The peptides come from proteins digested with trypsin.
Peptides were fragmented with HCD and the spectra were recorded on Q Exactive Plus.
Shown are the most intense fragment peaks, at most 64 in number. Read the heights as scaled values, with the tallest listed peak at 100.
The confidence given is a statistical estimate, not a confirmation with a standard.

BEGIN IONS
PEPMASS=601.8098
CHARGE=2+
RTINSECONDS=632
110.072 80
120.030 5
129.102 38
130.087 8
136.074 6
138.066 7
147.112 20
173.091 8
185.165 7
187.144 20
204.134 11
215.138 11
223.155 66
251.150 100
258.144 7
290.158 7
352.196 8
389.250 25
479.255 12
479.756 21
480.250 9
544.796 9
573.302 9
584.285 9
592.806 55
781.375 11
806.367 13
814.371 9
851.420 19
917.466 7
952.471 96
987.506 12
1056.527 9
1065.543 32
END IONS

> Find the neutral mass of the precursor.
The calculation (m/z − 1.00728) × 2 returns 1201.605 Da.

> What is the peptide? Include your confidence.
HLTGEFEK(gg)K
Assignment confidence: confident

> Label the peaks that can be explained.
110.07 immonium H, 129.10 y1-H2O, 130.09 y1-NH3, 147.11 y1, 187.14 internal-LT-CO, 215.14 internal-LT, 223.16 a2, 251.15 b2, 352.20 b3, 389.25 y2, 592.81 precursor-H2O^2+, 814.37 b7, 851.42 y6, 952.47 y7

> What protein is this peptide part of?
GTP-binding nuclear protein Ran-1 (RAN1, P41916), residues 33 to 41 (not unique: other genes encoding it, 5).

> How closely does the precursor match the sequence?
Theory gives m/z 601.8118; the error is then -3.4 ppm.